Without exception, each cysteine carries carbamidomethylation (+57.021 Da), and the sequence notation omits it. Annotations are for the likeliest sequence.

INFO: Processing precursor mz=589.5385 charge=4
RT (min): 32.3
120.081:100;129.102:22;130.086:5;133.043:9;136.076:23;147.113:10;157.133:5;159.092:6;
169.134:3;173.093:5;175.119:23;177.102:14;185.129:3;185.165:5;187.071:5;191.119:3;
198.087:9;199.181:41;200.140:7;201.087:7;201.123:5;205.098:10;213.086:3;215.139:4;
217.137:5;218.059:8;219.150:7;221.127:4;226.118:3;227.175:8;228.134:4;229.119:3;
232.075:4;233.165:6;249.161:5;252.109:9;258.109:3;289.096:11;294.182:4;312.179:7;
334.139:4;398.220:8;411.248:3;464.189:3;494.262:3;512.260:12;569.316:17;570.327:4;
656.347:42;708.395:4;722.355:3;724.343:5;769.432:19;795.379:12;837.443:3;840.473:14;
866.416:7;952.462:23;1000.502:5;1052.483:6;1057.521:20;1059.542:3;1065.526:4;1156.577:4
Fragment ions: 120.08 = immonium F, 133.04 = immonium C(cam), 157.13 = internal-AL-CO, 173.09 = internal-AE-CO, 175.12 = y1, 177.10 = internal-GF-CO, 185.13 = internal-AL, 187.07 = internal-DA, 201.09 = internal-AE, 201.12 = internal-LS, 205.10 = internal-GF, 213.09 = internal-PD, 218.06 = internal-GC, 232.08 = internal-CA, 233.17 = a2, 252.11 = internal-HN, 258.11 = internal-DAA, 289.10 = internal-GCA, 312.18 = y2, 334.14 = internal-EGF, 398.22 = b3, 411.25 = y3, 464.19 = internal-HNPD, 512.26 = b4, 569.32 = y5, 656.35 = y6, 724.34 = b6, 769.43 = y7, 795.38 = b7, 840.47 = y8, 866.42 = b8, 1000.50 = y9, 1052.48 = b10, 1057.52 = y10
ID: FLHNPDAAEGFVGCALSGTVHR
Confidence in the match: very strong, 99%
Not ruled out: none in contention
Backbone bonds with an ion: 15 of 21
From protein: Methanethiol oxidase (SELENBP1, A0A8V1ABZ5)
Location: 240-261
Protein's organism: Gallus gallus
Measured neutral mass: 2354.125 Da

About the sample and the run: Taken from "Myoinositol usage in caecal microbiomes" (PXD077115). Sample source (organism): Gallus gallus. The study asks how gut bacteria of laying hens use myo-inositol, using anaerobic enrichment cultures from ileal and caecal digesta of three hens grown in minimal medium without myo-inositol, with unlabelled myo-inositol or with 13C-labelled myo-inositol. Cultures were sampled over a 36 h time course for metaproteomics with protein stable-isotope probing and 13C-NMR metabolomics. Experimental condition: material: enrichment culture cell pellet from caecal digesta; treatment: 13C-labelled myo-inositol, 1 mM; dose: 1 mM; time: 8 hour incubation; medium: anaerobic minimal medium, 39 °C. enzyme=trypsin. Mass spectrometer: Q Exactive HF. Fragmentation method: HCD.